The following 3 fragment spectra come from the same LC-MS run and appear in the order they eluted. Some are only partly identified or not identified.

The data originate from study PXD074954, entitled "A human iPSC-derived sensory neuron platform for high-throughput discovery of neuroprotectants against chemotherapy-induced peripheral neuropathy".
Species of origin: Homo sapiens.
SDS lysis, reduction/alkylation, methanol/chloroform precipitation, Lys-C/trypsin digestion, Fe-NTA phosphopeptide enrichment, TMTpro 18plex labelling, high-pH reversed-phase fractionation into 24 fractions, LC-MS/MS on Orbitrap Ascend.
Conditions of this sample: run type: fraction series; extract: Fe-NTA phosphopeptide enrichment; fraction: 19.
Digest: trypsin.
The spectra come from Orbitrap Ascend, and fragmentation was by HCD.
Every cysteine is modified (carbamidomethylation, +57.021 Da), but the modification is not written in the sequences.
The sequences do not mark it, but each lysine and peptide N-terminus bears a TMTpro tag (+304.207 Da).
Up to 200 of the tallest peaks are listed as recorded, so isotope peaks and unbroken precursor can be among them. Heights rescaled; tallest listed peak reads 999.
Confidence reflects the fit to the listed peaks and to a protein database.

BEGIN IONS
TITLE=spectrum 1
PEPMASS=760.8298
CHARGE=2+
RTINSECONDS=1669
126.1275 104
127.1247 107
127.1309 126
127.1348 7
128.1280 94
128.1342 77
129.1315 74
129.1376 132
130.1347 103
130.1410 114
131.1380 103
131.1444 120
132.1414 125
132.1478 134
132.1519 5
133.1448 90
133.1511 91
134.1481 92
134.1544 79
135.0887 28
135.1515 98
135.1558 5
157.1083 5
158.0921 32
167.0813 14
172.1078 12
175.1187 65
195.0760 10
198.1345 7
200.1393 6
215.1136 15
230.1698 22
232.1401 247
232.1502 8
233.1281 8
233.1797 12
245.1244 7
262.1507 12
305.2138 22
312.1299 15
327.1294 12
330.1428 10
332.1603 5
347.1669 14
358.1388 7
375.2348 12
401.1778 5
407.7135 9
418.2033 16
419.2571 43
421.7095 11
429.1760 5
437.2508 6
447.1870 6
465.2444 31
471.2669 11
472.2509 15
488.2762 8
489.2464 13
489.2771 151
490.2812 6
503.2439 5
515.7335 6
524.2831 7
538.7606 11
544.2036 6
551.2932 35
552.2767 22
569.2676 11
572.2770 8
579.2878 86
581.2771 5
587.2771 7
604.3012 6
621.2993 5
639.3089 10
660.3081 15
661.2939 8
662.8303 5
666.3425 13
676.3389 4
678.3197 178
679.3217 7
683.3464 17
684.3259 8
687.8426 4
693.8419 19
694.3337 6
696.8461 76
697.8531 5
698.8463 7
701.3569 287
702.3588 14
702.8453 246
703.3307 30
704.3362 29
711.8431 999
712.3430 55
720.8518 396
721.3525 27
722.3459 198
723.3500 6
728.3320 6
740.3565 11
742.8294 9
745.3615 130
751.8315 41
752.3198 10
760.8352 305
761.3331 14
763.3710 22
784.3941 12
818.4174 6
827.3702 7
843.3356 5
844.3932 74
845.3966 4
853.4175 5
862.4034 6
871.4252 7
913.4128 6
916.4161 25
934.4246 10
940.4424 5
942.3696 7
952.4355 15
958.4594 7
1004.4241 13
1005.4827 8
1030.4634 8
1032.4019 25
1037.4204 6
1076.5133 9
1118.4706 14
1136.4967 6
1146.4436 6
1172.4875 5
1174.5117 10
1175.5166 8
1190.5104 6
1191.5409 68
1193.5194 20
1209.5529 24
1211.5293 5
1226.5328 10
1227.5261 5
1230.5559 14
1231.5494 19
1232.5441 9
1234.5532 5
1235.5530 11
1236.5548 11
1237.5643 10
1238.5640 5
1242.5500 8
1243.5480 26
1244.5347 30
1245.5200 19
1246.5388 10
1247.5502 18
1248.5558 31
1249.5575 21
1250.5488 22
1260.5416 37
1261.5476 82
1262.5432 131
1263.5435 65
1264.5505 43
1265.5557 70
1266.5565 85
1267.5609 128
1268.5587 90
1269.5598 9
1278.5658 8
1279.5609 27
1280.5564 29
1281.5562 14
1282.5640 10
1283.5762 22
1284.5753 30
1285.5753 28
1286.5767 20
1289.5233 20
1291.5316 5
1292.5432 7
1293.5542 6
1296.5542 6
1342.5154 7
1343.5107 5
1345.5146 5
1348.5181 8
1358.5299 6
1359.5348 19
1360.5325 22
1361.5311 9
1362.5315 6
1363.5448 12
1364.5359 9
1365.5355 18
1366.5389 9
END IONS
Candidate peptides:
  NCPS(ph)PYADGR, 0.99
Ion assignments:
175.12,y1+
232.14,y2+
347.17,y3+
418.20,y4+
678.32,y6+
942.37,y8+
419.26,b1+
579.29,b2+
676.34,b3+
843.34,b4+
1289.52,b8+
157.11,y1-H2O+
158.09,y1-NH3+
215.11,y2-NH3+
330.14,y3-NH3+
401.18,y4-NH3+
660.31,y6-H2O+
661.29,y6-NH3+
844.39,y8-H3PO4+
1004.42,y9-H3PO4+
745.36,b4-H3PO4+
1005.48,b6-H3PO4+
1076.51,b7-H3PO4+
1191.54,b8-H3PO4+
1248.56,b9-H3PO4+
551.29,a2+
711.84,precursor-H3PO4++
752.32,precursor-NH3++
332.16,internal PYA
447.19,internal PYAD
305.21,tag ion
126.13,tag reporter
127.12,tag reporter
127.13,tag reporter
127.13,tag reporter
128.13,tag reporter
128.13,tag reporter
129.13,tag reporter
129.14,tag reporter
130.13,tag reporter
130.14,tag reporter
131.14,tag reporter
131.14,tag reporter
132.14,tag reporter
132.15,tag reporter
132.15,tag reporter
133.14,tag reporter
133.15,tag reporter
134.15,tag reporter
134.15,tag reporter
135.15,tag reporter
135.16,tag reporter
679.32,y6+ 13C
712.34,precursor-H3PO4++ 13C
845.40,y8-H3PO4+ 13C
1249.56,b9-H3PO4+ 13C

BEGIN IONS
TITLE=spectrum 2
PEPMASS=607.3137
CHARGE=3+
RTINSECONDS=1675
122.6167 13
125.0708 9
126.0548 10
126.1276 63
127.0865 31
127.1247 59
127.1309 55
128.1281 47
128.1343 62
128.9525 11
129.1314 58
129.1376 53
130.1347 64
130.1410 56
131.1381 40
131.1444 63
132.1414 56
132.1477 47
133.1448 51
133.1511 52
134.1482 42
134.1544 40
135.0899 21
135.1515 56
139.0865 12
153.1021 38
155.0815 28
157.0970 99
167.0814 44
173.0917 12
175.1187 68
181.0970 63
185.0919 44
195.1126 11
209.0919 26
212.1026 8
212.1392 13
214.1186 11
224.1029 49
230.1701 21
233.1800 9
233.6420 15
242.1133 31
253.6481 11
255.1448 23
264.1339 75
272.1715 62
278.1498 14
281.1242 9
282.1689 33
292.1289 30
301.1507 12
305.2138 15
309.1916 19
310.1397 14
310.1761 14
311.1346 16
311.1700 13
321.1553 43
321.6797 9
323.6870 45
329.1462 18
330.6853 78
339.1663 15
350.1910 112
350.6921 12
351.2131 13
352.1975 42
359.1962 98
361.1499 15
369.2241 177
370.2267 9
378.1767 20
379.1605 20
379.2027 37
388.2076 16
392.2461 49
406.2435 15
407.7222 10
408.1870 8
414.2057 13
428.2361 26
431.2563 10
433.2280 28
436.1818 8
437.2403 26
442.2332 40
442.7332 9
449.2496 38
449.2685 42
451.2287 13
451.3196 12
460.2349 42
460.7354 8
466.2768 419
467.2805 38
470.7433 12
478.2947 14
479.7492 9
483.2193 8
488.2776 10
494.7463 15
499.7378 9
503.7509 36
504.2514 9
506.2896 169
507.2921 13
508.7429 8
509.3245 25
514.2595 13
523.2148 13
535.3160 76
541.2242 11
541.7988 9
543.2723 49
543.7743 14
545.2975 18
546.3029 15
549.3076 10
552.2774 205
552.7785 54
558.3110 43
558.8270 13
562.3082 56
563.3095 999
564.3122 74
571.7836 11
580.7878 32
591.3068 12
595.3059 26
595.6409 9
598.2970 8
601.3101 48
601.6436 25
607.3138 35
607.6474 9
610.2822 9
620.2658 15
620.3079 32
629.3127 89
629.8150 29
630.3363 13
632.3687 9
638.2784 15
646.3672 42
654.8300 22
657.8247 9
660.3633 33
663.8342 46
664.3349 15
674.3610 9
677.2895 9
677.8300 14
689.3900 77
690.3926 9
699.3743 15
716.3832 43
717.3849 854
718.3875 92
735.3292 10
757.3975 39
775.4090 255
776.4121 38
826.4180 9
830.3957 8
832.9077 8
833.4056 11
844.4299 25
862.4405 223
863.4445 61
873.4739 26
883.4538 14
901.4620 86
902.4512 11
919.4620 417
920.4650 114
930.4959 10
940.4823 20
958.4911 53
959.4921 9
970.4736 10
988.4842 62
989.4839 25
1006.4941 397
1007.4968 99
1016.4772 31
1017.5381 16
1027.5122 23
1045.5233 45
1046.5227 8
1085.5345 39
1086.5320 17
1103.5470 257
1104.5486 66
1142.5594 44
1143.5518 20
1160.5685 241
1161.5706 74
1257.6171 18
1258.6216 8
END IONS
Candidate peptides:
  SGGGPGPSGSET(-h2o)PPPPR, 0.90
Ion assignments:
175.12,y1+
272.17,y2+
369.22,y3+
466.28,y4+
233.64,y4++
282.17,y5++
646.37,y6+
323.69,y6++
775.41,y7+
388.21,y7++
862.44,y8+
919.46,y9+
460.23,y9++
1006.49,y10+
503.75,y10++
1103.55,y11+
552.28,y11++
1160.57,y12+
580.79,y12++
629.31,y13++
657.82,y14++
392.25,b1+
449.27,b2+
506.29,b3+
563.31,b4+
660.36,b5+
717.38,b6+
901.46,b8+
958.49,b9+
1045.52,b10+
255.14,y2-NH3+
351.21,y3-H2O+
352.20,y3-NH3+
449.25,y4-NH3+
757.40,y7-H2O+
379.20,y7-H2O++
844.43,y8-H2O+
451.23,y9-H2O++
988.48,y10-H2O+
494.75,y10-H2O++
1085.53,y11-H2O+
543.27,y11-H2O++
1142.56,y12-H2O+
571.78,y12-H2O++
620.31,y13-H2O++
431.26,b2-H2O+
488.28,b3-H2O+
545.30,b4-H2O+
699.37,b6-H2O+
883.45,b8-H2O+
940.48,b9-H2O+
1027.51,b10-H2O+
478.29,a3+
535.32,a4+
632.37,a5+
689.39,a6+
873.47,a8+
930.50,a9+
601.31,precursor-H2O+++
607.31,precursor+++
127.09,internal GP-CO
153.10,internal T(-h2o)P-CO
155.08,internal GP
157.10,internal PS-CO
167.08,internal PS-H2O
181.10,internal T(-h2o)P
185.09,internal PS
195.11,internal PP
212.10,internal GGP
224.10,internal GPS-H2O
242.11,internal GPS
278.15,internal T(-h2o)PP
292.13,internal ET(-h2o)P-H2O
310.14,internal ET(-h2o)P
329.15,internal PSGS
339.17,internal PGPS
483.22,internal PGPSGS
541.22,internal PSGSET(-h2o)
305.21,tag ion
126.13,tag reporter
127.12,tag reporter
127.13,tag reporter
128.13,tag reporter
128.13,tag reporter
129.13,tag reporter
129.14,tag reporter
130.13,tag reporter
130.14,tag reporter
131.14,tag reporter
131.14,tag reporter
132.14,tag reporter
132.15,tag reporter
133.14,tag reporter
133.15,tag reporter
134.15,tag reporter
134.15,tag reporter
135.15,tag reporter
370.23,y3+ 13C
460.74,y9++ 13C
467.28,y4+ 13C
504.25,y10++ 13C
507.29,b3+ 13C
543.77,y11-H2O++ 13C
552.78,y11++ 13C
564.31,b4+ 13C
601.64,precursor-H2O+++ 13C
607.65,precursor+++ 13C
629.82,y13++ 13C
690.39,a6+ 13C
718.39,b6+ 13C
776.41,y7+ 13C
863.44,y8+ 13C
920.47,y9+ 13C
959.49,b9+ 13C
989.48,y10-H2O+ 13C
1007.50,y10+ 13C
1046.52,b10+ 13C
1086.53,y11-H2O+ 13C
1104.55,y11+ 13C
1161.57,y12+ 13C

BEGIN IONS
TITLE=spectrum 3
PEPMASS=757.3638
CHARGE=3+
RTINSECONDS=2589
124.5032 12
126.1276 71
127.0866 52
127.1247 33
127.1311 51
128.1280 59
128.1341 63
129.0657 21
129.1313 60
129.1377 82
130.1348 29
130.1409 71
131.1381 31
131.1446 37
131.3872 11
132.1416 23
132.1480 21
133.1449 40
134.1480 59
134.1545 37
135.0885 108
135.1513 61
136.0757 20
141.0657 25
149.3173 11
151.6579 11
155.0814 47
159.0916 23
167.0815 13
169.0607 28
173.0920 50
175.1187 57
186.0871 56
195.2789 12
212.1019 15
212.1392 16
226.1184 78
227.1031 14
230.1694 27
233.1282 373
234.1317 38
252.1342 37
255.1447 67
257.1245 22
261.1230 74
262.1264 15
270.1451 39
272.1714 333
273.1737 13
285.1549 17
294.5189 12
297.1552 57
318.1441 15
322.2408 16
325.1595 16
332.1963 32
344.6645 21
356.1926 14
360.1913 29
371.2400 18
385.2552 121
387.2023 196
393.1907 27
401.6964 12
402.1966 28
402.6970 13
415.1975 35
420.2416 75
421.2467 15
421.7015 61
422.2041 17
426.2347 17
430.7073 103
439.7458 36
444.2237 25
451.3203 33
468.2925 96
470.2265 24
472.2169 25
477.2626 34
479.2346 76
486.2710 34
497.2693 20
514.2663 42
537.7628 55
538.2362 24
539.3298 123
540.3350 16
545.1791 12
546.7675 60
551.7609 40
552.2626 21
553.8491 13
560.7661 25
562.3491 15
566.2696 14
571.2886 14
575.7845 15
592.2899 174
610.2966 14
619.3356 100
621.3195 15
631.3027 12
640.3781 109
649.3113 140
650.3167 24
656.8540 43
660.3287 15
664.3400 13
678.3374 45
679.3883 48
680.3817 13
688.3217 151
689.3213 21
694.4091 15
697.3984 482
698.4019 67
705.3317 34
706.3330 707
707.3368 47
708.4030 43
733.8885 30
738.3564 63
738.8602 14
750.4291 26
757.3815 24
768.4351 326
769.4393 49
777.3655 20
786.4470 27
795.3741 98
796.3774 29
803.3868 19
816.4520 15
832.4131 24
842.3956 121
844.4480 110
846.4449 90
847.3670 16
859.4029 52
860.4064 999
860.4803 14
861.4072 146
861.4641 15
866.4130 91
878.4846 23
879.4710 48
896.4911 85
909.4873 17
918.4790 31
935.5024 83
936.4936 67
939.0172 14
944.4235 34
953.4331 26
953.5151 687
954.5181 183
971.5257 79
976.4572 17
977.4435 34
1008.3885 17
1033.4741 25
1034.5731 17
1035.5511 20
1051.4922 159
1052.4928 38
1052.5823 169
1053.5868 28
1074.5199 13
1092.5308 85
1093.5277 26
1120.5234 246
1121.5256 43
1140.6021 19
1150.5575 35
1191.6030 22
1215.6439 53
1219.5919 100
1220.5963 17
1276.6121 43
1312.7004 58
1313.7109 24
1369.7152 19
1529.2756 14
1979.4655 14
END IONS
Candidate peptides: unknown